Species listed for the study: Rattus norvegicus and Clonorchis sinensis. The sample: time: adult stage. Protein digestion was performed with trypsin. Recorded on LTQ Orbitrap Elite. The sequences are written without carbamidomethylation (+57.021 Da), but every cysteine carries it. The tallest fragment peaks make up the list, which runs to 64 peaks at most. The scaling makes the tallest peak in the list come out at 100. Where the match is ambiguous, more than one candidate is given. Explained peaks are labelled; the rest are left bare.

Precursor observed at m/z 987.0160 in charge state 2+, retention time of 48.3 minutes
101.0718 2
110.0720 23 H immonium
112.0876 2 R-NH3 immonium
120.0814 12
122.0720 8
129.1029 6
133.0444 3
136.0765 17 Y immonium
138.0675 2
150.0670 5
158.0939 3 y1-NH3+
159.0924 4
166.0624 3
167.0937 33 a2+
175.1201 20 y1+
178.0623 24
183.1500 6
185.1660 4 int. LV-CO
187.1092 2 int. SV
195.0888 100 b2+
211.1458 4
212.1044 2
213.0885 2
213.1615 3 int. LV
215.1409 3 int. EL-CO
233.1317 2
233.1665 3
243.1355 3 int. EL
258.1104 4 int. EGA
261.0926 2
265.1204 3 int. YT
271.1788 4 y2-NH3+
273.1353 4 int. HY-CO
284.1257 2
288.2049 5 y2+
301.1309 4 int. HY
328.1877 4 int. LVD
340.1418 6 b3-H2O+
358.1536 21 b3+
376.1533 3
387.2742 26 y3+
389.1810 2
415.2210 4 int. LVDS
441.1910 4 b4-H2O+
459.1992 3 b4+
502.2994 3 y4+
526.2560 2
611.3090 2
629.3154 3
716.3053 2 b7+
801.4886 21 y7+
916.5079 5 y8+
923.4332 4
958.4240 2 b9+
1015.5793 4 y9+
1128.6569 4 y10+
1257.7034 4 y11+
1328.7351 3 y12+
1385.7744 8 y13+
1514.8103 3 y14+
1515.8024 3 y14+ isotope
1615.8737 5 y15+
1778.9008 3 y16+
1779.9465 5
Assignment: GHYTEGAELVDSVLDVIR (0.99)
Calculated monoisotopic mass: 1971.9902 Da
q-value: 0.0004
Protein's organism: Clonorchis sinensis
Stretches of unproven order: G1-H2, S12-L14